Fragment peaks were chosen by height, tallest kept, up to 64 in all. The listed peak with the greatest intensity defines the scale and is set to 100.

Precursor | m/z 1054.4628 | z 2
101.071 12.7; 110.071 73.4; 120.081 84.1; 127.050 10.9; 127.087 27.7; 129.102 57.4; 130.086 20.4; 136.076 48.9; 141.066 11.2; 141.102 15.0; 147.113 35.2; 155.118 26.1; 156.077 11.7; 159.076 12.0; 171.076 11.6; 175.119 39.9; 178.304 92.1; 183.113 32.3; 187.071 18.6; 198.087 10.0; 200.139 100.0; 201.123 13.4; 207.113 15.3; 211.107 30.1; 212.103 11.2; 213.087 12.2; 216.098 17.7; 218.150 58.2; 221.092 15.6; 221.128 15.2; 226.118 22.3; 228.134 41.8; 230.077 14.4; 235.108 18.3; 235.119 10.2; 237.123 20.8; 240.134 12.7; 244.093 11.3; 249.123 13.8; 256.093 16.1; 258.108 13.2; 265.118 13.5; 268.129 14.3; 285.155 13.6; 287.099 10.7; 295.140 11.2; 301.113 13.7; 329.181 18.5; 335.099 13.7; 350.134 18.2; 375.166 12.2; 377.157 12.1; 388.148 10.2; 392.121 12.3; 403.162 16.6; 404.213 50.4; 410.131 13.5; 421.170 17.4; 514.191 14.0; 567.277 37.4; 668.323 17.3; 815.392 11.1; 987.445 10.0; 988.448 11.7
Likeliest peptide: NLGNDGTFSSQGDFTYGEAK, probable
Monoisotopic mass: 2106.9130 Da; Share of listed intensity explained: 64%; Observed mass: 2106.911 Da; Cleavage: one end was not made by the enzyme
Explained peaks:
101.071 12.7 immonium Q; 110.071 73.4 ?; 120.081 84.1 immonium F; 127.050 10.9 ?; 127.087 27.7 ?; 129.102 57.4 y1-H2O; 130.086 20.4 y1-NH3; 136.076 48.9 immonium Y; 141.066 11.2 internal GT-H2O; 141.102 15.0 ?; 147.113 35.2 y1; 155.118 26.1 ?; 156.077 11.7 ?; 159.076 12.0 internal GT; 171.076 11.6 ?; 175.119 39.9 ?; 178.304 92.1 ?; 183.113 32.3 ?; 187.071 18.6 internal GE; 198.087 10.0 internal SQ-H2O; 200.139 100.0 a2; 201.123 13.4 y2-NH3; 207.113 15.3 internal FS-CO; 211.107 30.1 b2-NH3; 212.103 11.2 ?; 213.087 12.2 ?; 216.098 17.7 internal SQ; 218.150 58.2 y2; 221.092 15.6 internal YG; 221.128 15.2 internal TF-CO; 226.118 22.3 ?; 228.134 41.8 b2; 230.077 14.4 internal ND; 235.108 18.3 internal FS; 235.119 10.2 ?; 237.123 20.8 internal TY-CO; 240.134 12.7 ?; 244.093 11.3 ?; 249.123 13.8 internal TF; 256.093 16.1 ?; 258.108 13.2 internal GEA; 265.118 13.5 internal TY; 268.129 14.3 b3-NH3; 285.155 13.6 b3; 287.099 10.7 internal GND; 295.140 11.2 ?; 301.113 13.7 internal QGD; 329.181 18.5 y3-H2O; 335.099 13.7 ?; 350.134 18.2 internal YGE; 375.166 12.2 ?; 377.157 12.1 ?; 388.148 10.2 internal NDGT; 392.121 12.3 ?; 403.162 16.6 ?; 404.213 50.4 y4; 410.131 13.5 ?; 421.170 17.4 internal DGTF; 514.191 14.0 ?; 567.277 37.4 y5; 668.323 17.3 y6; 815.392 11.1 y7; 987.445 10.0 y9; 988.448 11.7 y9+i

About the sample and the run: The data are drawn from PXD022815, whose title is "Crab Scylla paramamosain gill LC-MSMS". Organism of origin: Scylla paramamosain. Proteins were cut into peptides with trypsin. The mass spectrometer used was Orbitrap Fusion Lumos, with HCD as the fragmentation method.